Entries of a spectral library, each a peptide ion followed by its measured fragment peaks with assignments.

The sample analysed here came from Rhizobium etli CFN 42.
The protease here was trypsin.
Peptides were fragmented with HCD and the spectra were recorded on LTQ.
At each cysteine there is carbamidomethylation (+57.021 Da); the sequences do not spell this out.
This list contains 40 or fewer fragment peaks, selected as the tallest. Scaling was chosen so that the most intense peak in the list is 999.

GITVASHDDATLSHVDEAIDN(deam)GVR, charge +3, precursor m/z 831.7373
110.072 <523> = imm(H)
129.111 <203>
143.119 <361> = a2
171.114 <201> = b2
173.130 <184>
175.120 <274> = y1
178.264 <754>
225.099 <139> = internal SH
254.151 <304> = b3-H2O
272.162 <515> = b3
275.181 <134>
331.210 <999> = y3
353.220 <271> = b4-H2O
446.238 <652> = y4
472.290 <176>
561.265 <153> = y5
613.295 <241> = y11 2+
674.349 <172> = y6
694.336 <175> = b14-H2O 2+
708.331 <149>
720.375 <116>
741.687 <117>
745.386 <222> = y7
775.036 <208> = y22 3+
791.412 <136>
826.067 <157> = precursor-NH3 3+
874.427 <310> = y8
914.427 <187> = y17 2+
982.953 <244> = y18 2+
989.458 <999> = y9
1026.470 <364> = y19 2+
1026.583 <131>
1061.989 <425> = y20 2+
1068.503 <139> = b11
1088.527 <608> = y10
1162.052 <140> = y22 2+
1225.587 <214> = y11
1250.606 <285> = b13-H2O
1268.617 <315> = b13
1312.619 <300> = y12
Reliability: 99%